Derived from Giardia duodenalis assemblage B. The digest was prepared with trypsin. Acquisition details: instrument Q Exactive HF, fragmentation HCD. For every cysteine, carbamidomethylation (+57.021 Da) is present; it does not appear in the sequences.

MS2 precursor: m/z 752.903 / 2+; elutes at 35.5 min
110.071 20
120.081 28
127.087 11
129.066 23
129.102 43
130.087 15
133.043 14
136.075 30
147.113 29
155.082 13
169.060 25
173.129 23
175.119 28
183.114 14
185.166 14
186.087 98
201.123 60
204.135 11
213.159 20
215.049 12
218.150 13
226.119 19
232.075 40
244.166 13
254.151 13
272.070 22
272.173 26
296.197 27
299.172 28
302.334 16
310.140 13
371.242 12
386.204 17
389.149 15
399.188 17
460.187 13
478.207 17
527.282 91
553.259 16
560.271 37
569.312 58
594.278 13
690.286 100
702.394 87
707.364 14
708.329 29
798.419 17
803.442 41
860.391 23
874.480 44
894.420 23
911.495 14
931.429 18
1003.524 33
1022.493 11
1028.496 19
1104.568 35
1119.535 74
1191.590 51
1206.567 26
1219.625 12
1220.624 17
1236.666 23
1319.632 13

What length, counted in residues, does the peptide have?
Residues: 14.

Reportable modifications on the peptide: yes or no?
Nope.

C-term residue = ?
It is arginine (R).

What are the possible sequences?
ISLSTEATPAYVPR (99%)

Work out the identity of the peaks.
{"136.075": "immonium Y", "173.129": "a2", "175.119": "y1", "183.114": "b2-H2O", "201.123": "b2", "272.173": "y2", "296.197": "b3-H2O", "371.242": "y3", "399.188": "int. EATP", "702.394": "y6", "803.442": "y7", "874.480": "y8", "1003.524": "y9", "1104.568": "y10"}

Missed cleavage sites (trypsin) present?
No missed sites.

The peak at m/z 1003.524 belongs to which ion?
For m/z 1003.524, the assignment is y9: the last 9 residues (EATPAYVPR), charge 1+.

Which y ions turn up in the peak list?
y1, y2, y3, y6, y7, y8, y9 and y10.

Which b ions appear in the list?
b2.